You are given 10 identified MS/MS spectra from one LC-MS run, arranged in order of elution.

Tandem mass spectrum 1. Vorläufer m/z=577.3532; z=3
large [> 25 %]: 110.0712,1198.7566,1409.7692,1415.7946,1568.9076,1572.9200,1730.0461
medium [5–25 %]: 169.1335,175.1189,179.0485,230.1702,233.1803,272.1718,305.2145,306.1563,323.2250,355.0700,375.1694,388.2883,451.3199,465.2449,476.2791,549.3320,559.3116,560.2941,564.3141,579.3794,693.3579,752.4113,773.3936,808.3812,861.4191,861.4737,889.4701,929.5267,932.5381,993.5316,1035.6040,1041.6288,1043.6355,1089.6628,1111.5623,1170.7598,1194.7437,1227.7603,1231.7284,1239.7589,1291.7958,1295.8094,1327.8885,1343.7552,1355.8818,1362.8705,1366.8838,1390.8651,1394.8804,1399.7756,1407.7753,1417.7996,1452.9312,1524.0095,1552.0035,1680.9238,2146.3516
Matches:
  [TMTpro]-K[TMTpro]K[TMTpro]GEPVC[Carbamidomethyl] (confidence 0.85)
Error: -0.0 ppm
Residues whose order the peaks leave open: K2-E4
Peak assignments: 1730.0461: prec | 1355.8818: b4 | 305.2145: cleaved tag | 1552.0035: b6 | 1452.9312: b5 | 1524.0095: a6 | 179.0485: y1 | 993.5316: y6 | 1327.8885: a4 | 375.1694: y3

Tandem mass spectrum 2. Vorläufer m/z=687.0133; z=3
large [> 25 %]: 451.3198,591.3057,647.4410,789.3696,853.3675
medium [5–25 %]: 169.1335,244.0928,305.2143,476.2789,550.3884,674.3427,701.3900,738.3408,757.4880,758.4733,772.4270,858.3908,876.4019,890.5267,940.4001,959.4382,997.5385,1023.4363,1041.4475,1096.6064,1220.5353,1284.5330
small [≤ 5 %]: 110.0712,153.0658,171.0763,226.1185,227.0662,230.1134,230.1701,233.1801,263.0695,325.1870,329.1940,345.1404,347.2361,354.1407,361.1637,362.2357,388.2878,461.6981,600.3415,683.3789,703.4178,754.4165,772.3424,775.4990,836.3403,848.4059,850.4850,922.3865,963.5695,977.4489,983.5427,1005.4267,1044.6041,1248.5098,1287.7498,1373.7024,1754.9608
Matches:
  [TMTpro]-GNDM[Oxidation]DSTQDQPVK[TMTpro] (confidence 0.99)
Error: -0.2 ppm
Residues whose order the peaks leave open: none
Peak assignments: 647.4410: y3 | 451.3198: y1 | 853.3675: b5 | 591.3057: b3 | 789.3696: b5-CH4SO | 550.3884: y2 | 738.3408: b4 | 940.4001: b6 | 758.4733: y4-NH3 | 1023.4363: b7-H2O | 876.4019: b6-CH4SO | 305.2143: cleaved tag | 1041.4475: b7 | 476.2789: b2 | 244.0928: int(QD) | 890.5267: y5 | 757.4880: y4-H2O | 1220.5353: b9-CH4SO | 1284.5330: b9 | 674.3427: b4-CH4SO | 230.1134: int(TQ) | 836.3403: b5-NH3 | 922.3865: b6-H2O | 345.1404: int(TQD) | 226.1185: int(QP) | 977.4489: b7-CH4SO | 775.4990: y4 | 362.2357: b1 | 263.0695: int(DM[Oxidation]) | 325.1870: int(QPV)

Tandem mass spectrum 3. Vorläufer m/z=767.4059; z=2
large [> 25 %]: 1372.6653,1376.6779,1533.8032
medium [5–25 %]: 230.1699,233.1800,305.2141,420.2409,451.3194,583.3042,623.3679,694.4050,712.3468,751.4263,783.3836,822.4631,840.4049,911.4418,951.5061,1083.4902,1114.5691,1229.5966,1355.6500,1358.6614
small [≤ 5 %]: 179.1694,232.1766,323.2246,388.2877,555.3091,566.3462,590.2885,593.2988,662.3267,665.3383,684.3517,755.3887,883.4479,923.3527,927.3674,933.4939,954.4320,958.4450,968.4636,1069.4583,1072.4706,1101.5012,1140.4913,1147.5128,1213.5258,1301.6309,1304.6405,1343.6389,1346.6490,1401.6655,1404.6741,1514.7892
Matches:
  [TMTpro]-DYEAGAGDK[TMTpro] (confidence 0.99)
Error: +0.3 ppm
Residues whose order the peaks leave open: none
Peak assignments: 1533.8032: prec | 712.3468: b3 | 420.2409: b1 | 1083.4902: b8 | 451.3194: y1 | 751.4263: y5 | 822.4631: y6 | 783.3836: b4 | 1114.5691: y8 | 623.3679: y3 | 911.4418: b6 | 840.4049: b5 | 305.2141: cleaved tag | 583.3042: b2 | 694.4050: y4 | 951.5061: y7 | 684.3517: a3 | 968.4636: b7 | 566.3462: y2 | 883.4479: a6 | 555.3091: a2 | 755.3887: a4 | 933.4939: y7-H2O

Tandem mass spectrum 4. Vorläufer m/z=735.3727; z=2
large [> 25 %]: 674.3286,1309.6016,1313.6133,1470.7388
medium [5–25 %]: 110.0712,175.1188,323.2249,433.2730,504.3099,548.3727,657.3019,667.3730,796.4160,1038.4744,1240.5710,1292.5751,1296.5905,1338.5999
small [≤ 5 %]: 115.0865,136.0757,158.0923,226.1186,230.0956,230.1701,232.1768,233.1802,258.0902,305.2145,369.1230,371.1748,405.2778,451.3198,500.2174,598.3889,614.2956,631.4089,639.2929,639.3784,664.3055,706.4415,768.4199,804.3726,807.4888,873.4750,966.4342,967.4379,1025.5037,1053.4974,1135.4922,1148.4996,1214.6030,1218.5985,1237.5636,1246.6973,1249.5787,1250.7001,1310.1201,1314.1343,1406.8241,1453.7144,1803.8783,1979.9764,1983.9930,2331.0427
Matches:
  [TMTpro]-QAYEPC[Carbamidomethyl]LER (confidence 0.99)
Error: +0.2 ppm
Residues whose order the peaks leave open: P5-C6, L7-E8
Peak assignments: 674.3286: y5 | 796.4160: b4 | 175.1188: y1 | 657.3019: y5-NH3 | 433.2730: b1 | 667.3730: b3 | 504.3099: b2 | 305.2145: cleaved tag | 1053.4974: b6 | 768.4199: a4 | 500.2174: int(EPC[Carbamidomethyl]L) | 371.1748: int(PC[Carbamidomethyl]L) | 405.2778: a1 | 1025.5037: a6 | 158.0923: y1-NH3 | 966.4342: y7 | 639.3784: a3 | 136.0757: Imm-Y

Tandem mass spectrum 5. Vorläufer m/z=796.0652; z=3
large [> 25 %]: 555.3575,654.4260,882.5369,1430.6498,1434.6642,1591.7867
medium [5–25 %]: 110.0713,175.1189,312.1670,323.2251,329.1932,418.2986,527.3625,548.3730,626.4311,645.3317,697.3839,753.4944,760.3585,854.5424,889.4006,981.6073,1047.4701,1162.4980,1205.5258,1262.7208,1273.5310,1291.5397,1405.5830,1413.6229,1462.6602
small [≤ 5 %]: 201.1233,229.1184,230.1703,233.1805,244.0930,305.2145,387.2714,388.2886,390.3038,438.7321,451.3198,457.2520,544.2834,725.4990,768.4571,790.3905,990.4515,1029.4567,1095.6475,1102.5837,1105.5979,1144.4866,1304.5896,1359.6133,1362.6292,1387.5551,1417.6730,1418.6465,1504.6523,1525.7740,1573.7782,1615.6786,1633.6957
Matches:
  [TMTpro]-LHVVEVNEDGTEDTSQPGR (confidence 0.99)
Error: +0.2 ppm
Residues whose order the peaks leave open: P17-G18
Peak assignments: 555.3575: b2 | 654.4260: b3 | 882.5369: b5 | 1047.4701: y10 | 753.4944: b4 | 418.2986: b1 | 645.3317: y6 | 1162.4980: y11 | 110.0713: Imm-H | 1405.5830: y13 | 329.1932: y3 | 175.1189: y1 | 527.3625: a2 | 760.3585: y7 | 889.4006: y8 | 626.4311: a3 | 1291.5397: y12 | 981.6073: b6 | 1273.5310: y12-H2O | 312.1670: y3-NH3 | 854.5424: a5 | 990.4515: y9 | 725.4990: a4 | 1504.6523: y14 | 790.3905: prec-NH3 3+ | 544.2834: y5 | 1095.6475: b7 | 305.2145: cleaved tag | 1633.6957: y15 | 229.1184: int(VE) | 390.3038: a1 | 1615.6786: y15-H2O | 1029.4567: y10-H2O | 244.0930: int(NE) | 1144.4866: y11-H2O | 201.1233: int(VE-CO) | 457.2520: y4

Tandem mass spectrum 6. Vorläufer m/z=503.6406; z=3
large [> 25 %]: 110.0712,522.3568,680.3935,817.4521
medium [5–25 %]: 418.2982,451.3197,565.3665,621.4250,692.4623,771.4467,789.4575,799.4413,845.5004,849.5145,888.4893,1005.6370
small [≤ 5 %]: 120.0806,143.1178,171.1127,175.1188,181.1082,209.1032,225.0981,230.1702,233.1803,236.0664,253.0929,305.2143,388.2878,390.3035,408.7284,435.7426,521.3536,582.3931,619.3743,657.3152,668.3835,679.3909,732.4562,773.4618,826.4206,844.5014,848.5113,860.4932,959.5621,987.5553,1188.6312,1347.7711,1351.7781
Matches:
  [TMTpro]-LFDHAVAK[TMTpro] (confidence 0.99)
Error: -0.5 ppm
Residues whose order the peaks leave open: none
Peak assignments: 680.3935: b3 | 110.0712: Imm-H | 817.4521: b4 | 522.3568: y2 | 621.4250: y3 | 789.4575: a4 | 888.4893: b5 | 451.3197: y1 | 692.4623: y4 | 418.2982: b1 | 565.3665: b2 | 799.4413: b4-H2O | 860.4932: a5 | 305.2143: cleaved tag | 987.5553: b6 | 209.1032: int(HA) | 225.0981: int(DH-CO) | 143.1178: int(AV-CO) | 120.0806: Imm-F | 959.5621: a6 | 390.3035: a1 | 181.1082: int(HA-CO) | 435.7426: b5-H2O 2+ | 171.1127: int(AV) | 253.0929: int(DH)

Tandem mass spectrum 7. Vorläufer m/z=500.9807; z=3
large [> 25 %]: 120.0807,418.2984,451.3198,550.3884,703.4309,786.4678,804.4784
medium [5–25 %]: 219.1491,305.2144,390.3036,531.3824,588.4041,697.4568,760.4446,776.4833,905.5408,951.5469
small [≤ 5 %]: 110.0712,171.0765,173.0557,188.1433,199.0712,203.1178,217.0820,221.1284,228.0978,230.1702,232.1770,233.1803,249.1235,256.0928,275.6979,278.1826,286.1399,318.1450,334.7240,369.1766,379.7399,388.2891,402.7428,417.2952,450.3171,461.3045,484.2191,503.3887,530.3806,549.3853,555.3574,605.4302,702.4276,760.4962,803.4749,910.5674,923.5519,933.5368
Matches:
  [TMTpro]-IIGDTFVK[TMTpro] (confidence 0.99)
Error: -0.4 ppm
Residues whose order the peaks leave open: none
Peak assignments: 120.0807: Imm-F | 451.3198: y1 | 703.4309: b4 | 550.3884: y2 | 418.2984: b1 | 804.4784: b5 | 786.4678: b5-H2O | 531.3824: b2 | 588.4041: b3 | 390.3036: a1 | 305.2144: cleaved tag | 697.4568: y3 | 951.5469: b6 | 776.4833: a5 | 221.1284: int(TF-CO) | 923.5519: a6 | 933.5368: b6-H2O | 199.0712: int(DT-H2O) | 286.1399: int(IGD) | 275.6979: y2 2+ | 249.1235: int(TF) | 173.0557: int(GD) | 217.0820: int(DT) | 503.3887: a2

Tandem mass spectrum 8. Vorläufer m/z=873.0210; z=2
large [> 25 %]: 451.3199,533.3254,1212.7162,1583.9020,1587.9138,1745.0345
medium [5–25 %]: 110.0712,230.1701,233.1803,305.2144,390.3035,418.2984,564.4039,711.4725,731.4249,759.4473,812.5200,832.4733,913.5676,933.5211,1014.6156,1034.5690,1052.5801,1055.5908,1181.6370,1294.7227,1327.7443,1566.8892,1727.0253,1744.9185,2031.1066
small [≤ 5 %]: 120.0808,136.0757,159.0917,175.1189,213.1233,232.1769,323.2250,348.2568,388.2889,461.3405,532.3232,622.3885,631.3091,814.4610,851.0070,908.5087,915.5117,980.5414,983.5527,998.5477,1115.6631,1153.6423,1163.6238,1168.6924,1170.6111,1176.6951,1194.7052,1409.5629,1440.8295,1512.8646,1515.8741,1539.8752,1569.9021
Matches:
  [TMTpro]-LDPTTTTFLK[TMTpro] (confidence 0.99)
Error: +0.4 ppm
Residues whose order the peaks leave open: none
Peak assignments: 1745.0345: prec | 533.3254: b2 | 1212.7162: y8 | 451.3199: y1 | 418.2984: b1 | 564.4039: y2 | 711.4725: y3 | 1327.7443: y9 | 812.5200: y4 | 305.2144: cleaved tag | 913.5676: y5 | 1294.7227: b9 | 390.3035: a1 | 1014.6156: y6 | 1181.6370: b8 | 1034.5690: b7 | 832.4733: b5 | 933.5211: b6 | 731.4249: b4 | 1163.6238: b8-H2O | 1194.7052: y8-H2O | 915.5117: b6-H2O | 1153.6423: a8 | 1115.6631: y7 | 120.0808: Imm-F | 814.4610: b5-H2O

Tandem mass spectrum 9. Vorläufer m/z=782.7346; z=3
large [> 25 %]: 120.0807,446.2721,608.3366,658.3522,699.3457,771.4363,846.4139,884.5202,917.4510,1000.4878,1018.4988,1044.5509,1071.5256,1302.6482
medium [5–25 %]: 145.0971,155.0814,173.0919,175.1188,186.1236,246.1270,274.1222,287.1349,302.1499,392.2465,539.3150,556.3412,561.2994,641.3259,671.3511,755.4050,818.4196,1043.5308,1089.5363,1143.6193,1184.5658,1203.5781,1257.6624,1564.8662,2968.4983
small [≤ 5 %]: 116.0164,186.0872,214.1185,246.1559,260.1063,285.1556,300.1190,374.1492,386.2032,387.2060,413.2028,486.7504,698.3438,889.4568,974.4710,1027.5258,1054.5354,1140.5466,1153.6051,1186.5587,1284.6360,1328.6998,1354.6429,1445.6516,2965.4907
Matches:
  [TMTpro]-SFC[Carbamidomethyl]FATANVC[Carbamidomethyl]LLPDSLAR (confidence 0.99)
Error: -0.6 ppm
Residues whose order the peaks leave open: S15-L16
Peak assignments: 658.3522: y6 | 699.3457: b3 | 120.0807: Imm-F | 1044.5509: y9 | 917.4510: b5 | 846.4139: b4 | 1000.4878: b6-H2O | 771.4363: y7 | 446.2721: y4 | 1018.4988: b6 | 884.5202: y8 | 1071.5256: b7-H2O | 1302.6482: b9 | 539.3150: b2 | 1257.6624: y11 | 175.1188: y1 | 1203.5781: b8 | 1143.6193: y10 | 1089.5363: b7 | 818.4196: a4 | 641.3259: y6-NH3 | 246.1270: int(C[Carbamidomethyl]L-CO) | 173.0919: int(AT) | 671.3511: a3 | 392.2465: b1 | 274.1222: int(C[Carbamidomethyl]L) | 287.1349: int(TAN) | 186.1236: int(NV-CO) | 145.0971: int(AT-CO) | 561.2994: y5 | 155.0814: int(AT-H2O) | 186.0872: int(AN) | 1284.6360: b9-H2O | 300.1190: int(PDS) | 1328.6998: y12 | 1186.5587: b8-NH3 | 889.4568: a5 | 260.1063: int(VC[Carbamidomethyl]) | 387.2060: int(C[Carbamidomethyl]LL) | 1445.6516: b10-NH3 | 1027.5258: y9-NH3 | 214.1185: int(NV) | 386.2032: int(TANV) | 413.2028: int(LPDS) | 246.1559: y2 | 374.1492: int(NVC[Carbamidomethyl]) | 285.1556: int(ANV)

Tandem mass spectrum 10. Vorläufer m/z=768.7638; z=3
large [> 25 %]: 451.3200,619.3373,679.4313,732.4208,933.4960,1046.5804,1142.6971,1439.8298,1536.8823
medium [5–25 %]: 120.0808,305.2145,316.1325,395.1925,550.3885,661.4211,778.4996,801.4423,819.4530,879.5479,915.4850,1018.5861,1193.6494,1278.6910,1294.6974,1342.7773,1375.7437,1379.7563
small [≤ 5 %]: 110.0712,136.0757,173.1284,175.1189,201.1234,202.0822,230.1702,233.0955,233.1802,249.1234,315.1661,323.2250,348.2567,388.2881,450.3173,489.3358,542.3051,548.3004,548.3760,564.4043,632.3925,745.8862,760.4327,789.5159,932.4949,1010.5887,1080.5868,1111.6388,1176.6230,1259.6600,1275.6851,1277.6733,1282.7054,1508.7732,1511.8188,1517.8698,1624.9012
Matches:
  [TMTpro]-ENALSNLFTMTVEVK[TMTpro] (confidence 0.99)
Error: +0.2 ppm
Residues whose order the peaks leave open: E1-N2
Peak assignments: 1046.5804: b7 | 933.4960: b6 | 451.3200: y1 | 732.4208: b4 | 679.4313: y3 | 619.3373: b3 | 550.3885: y2 | 120.0808: Imm-F | 819.4530: b5 | 915.4850: b6-H2O | 801.4423: b5-H2O | 778.4996: y4 | 879.5479: y5 | 1193.6494: b8 | 1294.6974: b9 | 661.4211: y3-H2O | 305.2145: cleaved tag | 1018.5861: a7 | 1111.6388: y7 | 1010.5887: y6 | 548.3004: b2 | 1277.6733: b9-NH3 | 201.1234: int(LS) | 202.0822: int(SN) | 249.1234: int(FT) | 173.1284: int(LS-CO) | 1508.7732: b11-H2O | 1176.6230: b8-NH3 | 233.0955: int(TM) | 315.1661: int(LSN)

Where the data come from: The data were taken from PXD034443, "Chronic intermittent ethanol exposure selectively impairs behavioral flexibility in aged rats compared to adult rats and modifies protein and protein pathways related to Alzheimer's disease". The sample is from Rattus norvegicus. Enzyme used for proteolysis: trypsin. MS instrument: Q Exactive HF.